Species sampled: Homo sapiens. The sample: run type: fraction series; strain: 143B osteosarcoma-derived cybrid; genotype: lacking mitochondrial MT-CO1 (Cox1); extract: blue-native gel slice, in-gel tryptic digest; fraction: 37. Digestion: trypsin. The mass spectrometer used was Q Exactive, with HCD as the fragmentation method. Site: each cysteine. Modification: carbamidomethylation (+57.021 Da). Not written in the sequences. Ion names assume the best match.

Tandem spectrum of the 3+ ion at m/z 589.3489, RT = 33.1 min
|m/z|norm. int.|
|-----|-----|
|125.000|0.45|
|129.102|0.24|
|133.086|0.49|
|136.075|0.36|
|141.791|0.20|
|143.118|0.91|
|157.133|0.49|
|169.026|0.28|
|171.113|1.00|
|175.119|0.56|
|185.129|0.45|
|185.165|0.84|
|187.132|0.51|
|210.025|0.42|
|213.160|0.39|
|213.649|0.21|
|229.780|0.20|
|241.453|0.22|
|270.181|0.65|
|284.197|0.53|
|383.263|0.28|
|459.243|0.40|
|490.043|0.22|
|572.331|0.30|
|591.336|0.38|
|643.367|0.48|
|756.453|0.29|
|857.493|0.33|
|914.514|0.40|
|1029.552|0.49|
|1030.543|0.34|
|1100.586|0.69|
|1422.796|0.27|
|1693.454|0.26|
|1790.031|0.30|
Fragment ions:
  171.113 b2
  143.118 a2
  185.165 internal IV-CO
  1100.586 y10
  270.181 b3
  175.119 y1
  284.197 internal LVA
  157.133 internal AL-CO
  1029.552 y9
  643.367 y5
  185.129 internal AL
  914.514 y8
  459.243 y3
  213.160 internal IV
  857.493 y7
  572.331 y4
  756.453 y6
  383.263 b4
Top candidate: GIVLVALADGTLAIFHR
Confidence: confident
Calculated mass: 1765.0250 Da
Precursor mass error: -0.1 ppm
Share of listed intensity explained: 64%
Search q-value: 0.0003
Protein match: C-Jun-amino-terminal kinase-interacting protein 4 (SPAG9, O60271)
Position in protein: 1011-1027
Species: Homo sapiens
Residues the ladder does not order: G1-I2, V5-L7, F15-H16